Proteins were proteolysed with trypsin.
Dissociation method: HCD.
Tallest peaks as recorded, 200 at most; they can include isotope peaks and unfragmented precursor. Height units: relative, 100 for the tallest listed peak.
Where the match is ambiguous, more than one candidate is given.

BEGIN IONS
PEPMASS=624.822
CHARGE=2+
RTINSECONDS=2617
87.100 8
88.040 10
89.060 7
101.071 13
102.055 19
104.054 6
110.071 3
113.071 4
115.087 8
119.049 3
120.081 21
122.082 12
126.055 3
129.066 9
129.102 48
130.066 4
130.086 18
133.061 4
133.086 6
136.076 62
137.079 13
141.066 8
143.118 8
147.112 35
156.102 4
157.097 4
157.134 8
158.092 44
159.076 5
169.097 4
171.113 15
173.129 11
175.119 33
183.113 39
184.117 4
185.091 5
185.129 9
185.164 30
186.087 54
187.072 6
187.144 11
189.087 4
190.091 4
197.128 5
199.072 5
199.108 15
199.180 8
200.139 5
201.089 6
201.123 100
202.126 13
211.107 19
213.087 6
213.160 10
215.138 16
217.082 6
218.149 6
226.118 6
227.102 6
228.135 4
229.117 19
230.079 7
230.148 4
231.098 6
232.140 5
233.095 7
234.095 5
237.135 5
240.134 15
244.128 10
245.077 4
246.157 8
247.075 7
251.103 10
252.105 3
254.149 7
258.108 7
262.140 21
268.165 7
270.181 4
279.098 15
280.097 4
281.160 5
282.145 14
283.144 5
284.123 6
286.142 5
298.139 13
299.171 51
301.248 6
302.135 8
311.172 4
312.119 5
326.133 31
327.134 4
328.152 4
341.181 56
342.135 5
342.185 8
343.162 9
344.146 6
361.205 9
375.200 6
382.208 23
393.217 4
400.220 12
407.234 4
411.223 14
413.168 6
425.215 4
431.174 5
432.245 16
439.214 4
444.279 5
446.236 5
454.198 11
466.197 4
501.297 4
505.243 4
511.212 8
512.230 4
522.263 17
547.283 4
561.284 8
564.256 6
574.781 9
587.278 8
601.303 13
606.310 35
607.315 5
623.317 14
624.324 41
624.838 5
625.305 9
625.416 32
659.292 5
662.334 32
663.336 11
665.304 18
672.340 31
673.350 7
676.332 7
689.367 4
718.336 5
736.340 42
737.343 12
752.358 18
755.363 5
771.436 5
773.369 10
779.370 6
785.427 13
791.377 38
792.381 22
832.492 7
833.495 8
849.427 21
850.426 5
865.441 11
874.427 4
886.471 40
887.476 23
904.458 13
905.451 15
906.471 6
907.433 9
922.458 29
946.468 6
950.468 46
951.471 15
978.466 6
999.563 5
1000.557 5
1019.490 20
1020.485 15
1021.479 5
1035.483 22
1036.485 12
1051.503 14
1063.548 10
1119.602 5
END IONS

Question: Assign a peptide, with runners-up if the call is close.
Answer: NAITIATNM(+15.99)AGR 99%

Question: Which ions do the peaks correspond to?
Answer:
y1+	175.119
y2+	232.140
y5+	564.256
y6+	665.304
y7+	736.340
y8+	849.427
y8++	425.215
y9+	950.468
y10+	1063.548
b2+	186.087
b3+	299.171
b4+	400.220
b9+	946.468
y6-CH4SO+	601.303
y7-CH4SO+	672.340
y7-H2O+	718.336
y8-CH4SO+	785.427
y8-CH4SO++	393.217
y9-CH4SO+	886.471
y10-CH4SO+	999.563
b3-H2O+	281.160
b3-NH3+	282.145
b4-H2O+	382.208
a2+	158.092
immonium M	104.054
y7-CH4SO+ 13C	673.350
y7+ 13C	737.343
y8+ 13C	850.426
y9-CH4SO+ 13C	887.476
y9+ 13C	951.471

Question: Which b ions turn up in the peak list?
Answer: b2, b3, b4 and b9.

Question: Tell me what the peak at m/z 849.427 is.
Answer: m/z 849.427, ion y8+, the last 8 residues (IATNMAGR), charge 1+.